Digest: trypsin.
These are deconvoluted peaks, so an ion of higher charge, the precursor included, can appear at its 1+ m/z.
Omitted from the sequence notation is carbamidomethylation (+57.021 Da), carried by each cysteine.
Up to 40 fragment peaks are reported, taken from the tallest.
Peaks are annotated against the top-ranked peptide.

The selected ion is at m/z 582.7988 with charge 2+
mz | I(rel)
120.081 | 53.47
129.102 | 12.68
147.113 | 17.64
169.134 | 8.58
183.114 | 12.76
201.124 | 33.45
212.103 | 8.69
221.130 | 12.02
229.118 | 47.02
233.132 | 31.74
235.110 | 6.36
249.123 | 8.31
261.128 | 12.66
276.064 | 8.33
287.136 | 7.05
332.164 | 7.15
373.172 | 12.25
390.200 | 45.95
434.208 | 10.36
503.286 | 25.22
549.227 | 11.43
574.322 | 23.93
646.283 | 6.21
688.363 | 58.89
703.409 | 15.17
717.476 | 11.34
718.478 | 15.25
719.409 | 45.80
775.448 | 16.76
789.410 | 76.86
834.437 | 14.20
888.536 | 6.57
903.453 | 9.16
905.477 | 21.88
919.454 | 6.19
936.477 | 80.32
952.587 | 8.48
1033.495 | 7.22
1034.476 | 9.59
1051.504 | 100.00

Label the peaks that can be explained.
immonium F = 120.08, y1-H2O = 129.10, y1 = 147.11, a2 = 201.12, int FT-CO = 221.13, b2 = 229.12, int FT = 249.12, int TNA = 287.14, y3-NH3 = 373.17, y3 = 390.20, y4 = 503.29, y5 = 574.32, y6 = 688.36, y7 = 789.41, y8-NH3 = 919.45, y8 = 936.48, y9-H2O = 1033.50, y9-NH3 = 1034.48, y9 = 1051.50

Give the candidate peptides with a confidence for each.
IDFTNAINEK
Confidence in the match: confident